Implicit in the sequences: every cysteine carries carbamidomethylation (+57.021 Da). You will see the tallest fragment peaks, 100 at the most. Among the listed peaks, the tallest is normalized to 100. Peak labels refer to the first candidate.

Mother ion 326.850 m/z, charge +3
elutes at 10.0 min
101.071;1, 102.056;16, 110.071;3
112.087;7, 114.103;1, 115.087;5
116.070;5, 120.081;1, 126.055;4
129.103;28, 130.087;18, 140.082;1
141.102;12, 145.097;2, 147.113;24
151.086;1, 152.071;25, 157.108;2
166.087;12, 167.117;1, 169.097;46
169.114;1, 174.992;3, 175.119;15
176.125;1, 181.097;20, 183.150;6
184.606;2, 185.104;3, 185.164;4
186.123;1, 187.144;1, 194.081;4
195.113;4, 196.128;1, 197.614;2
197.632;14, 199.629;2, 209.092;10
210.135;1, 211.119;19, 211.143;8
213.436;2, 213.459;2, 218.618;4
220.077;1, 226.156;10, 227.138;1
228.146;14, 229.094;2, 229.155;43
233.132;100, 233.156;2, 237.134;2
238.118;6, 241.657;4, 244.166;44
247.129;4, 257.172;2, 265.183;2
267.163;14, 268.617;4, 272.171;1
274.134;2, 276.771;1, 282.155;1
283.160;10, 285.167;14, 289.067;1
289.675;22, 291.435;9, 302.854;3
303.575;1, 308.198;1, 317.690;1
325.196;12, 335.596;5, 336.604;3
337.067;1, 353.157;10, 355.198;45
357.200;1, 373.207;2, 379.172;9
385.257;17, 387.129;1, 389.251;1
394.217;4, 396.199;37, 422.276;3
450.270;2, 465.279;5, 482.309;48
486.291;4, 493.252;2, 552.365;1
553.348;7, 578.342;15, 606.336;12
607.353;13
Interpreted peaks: 355.198 y3-18, 244.166 y2, 396.199 b4, 129.103 y1-18, 147.113 y1, 211.119 b2-17, 130.087 y1-17, 102.056 Imm-E, 578.342 a6, 228.146 b2, 285.167 b3, 606.336 b6, 226.156 y2-18, 379.172 b4-17, 112.087 Imm-R-17, 486.291 y4, 247.129 b5^2+, 493.252 b5, 257.172 a3, 373.207 y3, 227.138 y2-17, 210.135 b2-18
Putative IDs:
- ARGQ[Ammonia-loss]PLEPK 75%
- none of these 25%
Precursor neutral mass: 977.528 Da

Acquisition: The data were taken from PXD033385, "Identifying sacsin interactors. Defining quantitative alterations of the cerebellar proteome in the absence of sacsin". The study's record names Homo sapiens and Mus musculus. Mouse cerebellum lysed in 8 M urea, in-solution trypsin digestion, label-free nLC-ESI-MS/MS on Orbitrap Exploris 480; sacsin immunoprecipitation eluates from differentiated SH-SY5Y cells analysed on Q Exactive HF. Sample conditions: strain: SH-SY5Y; material: SH-SY5Y cells differentiated into neurons; genotype: wild type; treatment: anti-sacsin immunoprecipitation; extract: sacsin immunoprecipitation eluate; method: Q Exactive HF. Protein cleavage by trypsin. Fragmentation method: HCD.